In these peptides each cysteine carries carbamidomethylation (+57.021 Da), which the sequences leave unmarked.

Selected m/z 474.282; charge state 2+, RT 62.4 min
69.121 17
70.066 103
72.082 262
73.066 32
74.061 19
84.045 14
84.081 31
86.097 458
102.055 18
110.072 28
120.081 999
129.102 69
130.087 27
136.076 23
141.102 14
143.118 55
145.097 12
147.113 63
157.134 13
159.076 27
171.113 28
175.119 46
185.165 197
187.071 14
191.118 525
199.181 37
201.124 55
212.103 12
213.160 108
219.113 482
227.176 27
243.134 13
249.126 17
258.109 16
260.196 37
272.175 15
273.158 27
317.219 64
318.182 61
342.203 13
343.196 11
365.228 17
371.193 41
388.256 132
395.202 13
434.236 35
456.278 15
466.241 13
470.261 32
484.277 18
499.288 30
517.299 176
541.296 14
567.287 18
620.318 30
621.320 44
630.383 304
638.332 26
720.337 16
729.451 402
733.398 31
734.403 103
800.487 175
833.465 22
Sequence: FAVIEAGLK
Probability: 99%
Competing matches: nothing close
Elemental formula: C45H74N10O12
Intensity explained: 83%
Neutral mass: 946.549 Da
Peaks accounted for:
69.121 17 ?
70.066 103 ?
72.082 262 imm(V)
73.066 32 ?
74.061 19 ?
84.045 14 imm(E-H2O)
84.081 31 imm(K-NH3)
86.097 458 imm(L/I)
102.055 18 imm(E)
110.072 28 ?
120.081 999 imm(F)
129.102 69 y1-H2O
130.087 27 y1-NH3
136.076 23 ?
141.102 14 ?
143.118 55 AV-CO internal
145.097 12 ?
147.113 63 y1
157.134 13 ?
159.076 27 ?
171.113 28 AV internal
175.119 46 ?
185.165 197 VI-CO internal
187.071 14 ?
191.118 525 a2
199.181 37 ?
201.124 55 ?
212.103 12 ?
213.160 108 VI internal
219.113 482 b2
227.176 27 ?
243.134 13 IE internal
249.126 17 ?
258.109 16 EAG internal
260.196 37 y2
272.175 15 ?
273.158 27 ?
317.219 64 y3
318.182 61 b3
342.203 13 VIE internal
343.196 11 ?
365.228 17 y7++
371.193 41 IEAG internal
388.256 132 y4
395.202 13 ?
434.236 35 ?
456.278 15 ?
466.241 13 ?
470.261 32 ?
484.277 18 ?
499.288 30 y5-H2O
517.299 176 y5
541.296 14 ?
567.287 18 ?
620.318 30 ?
621.320 44 ?
630.383 304 y6
638.332 26 ?
720.337 16 ?
729.451 402 y7
733.398 31 ?
734.403 103 ?
800.487 175 y8
833.465 22 ?

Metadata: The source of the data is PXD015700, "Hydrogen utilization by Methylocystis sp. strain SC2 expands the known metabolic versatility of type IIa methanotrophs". organism=Methylocystis hydrogenophila. The digest was prepared with trypsin. What were the spectra measured on? Q Exactive.